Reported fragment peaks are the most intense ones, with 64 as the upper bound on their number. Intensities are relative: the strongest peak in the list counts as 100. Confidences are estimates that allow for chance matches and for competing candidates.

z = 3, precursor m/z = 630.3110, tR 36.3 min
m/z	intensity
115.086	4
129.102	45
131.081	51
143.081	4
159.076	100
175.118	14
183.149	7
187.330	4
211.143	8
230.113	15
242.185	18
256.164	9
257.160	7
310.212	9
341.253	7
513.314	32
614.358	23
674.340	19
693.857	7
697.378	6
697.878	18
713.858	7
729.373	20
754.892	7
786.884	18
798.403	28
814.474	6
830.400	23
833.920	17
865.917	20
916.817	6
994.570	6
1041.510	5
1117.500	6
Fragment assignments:
mz,ion
115.086,internal AA-CO
131.081,a2
143.081,internal AA
159.076,b2
175.118,y1
230.113,b3
257.160,y5²⁺
513.314,y5
614.358,y6
693.857,y13²⁺
697.378,y14-CH4SO²⁺
729.373,y14²⁺
754.892,y15-CH4SO²⁺
786.884,y15²⁺
798.403,y16-CH4SO²⁺
814.474,y8
830.400,y16²⁺
833.920,y17-CH4SO²⁺
865.917,y17²⁺
ID: SAASDAGRDPM[Oxidation]SITPAAVR
Confidence in the match: confident
Molecular formula: C76H129N25O29S; Share of listed intensity explained: 70%; Cleavages seen: 9 of 18; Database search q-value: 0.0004; Precursor neutral mass: 1887.911 Da; Residues the ladder does not order: S1-A2, G7-M11, S12-I13, P15-V18

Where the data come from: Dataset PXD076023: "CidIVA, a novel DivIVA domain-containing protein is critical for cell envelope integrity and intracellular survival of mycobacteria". The proteins were cleaved with trypsin. The spectra come from orbitrap, and fragmentation was by HCD.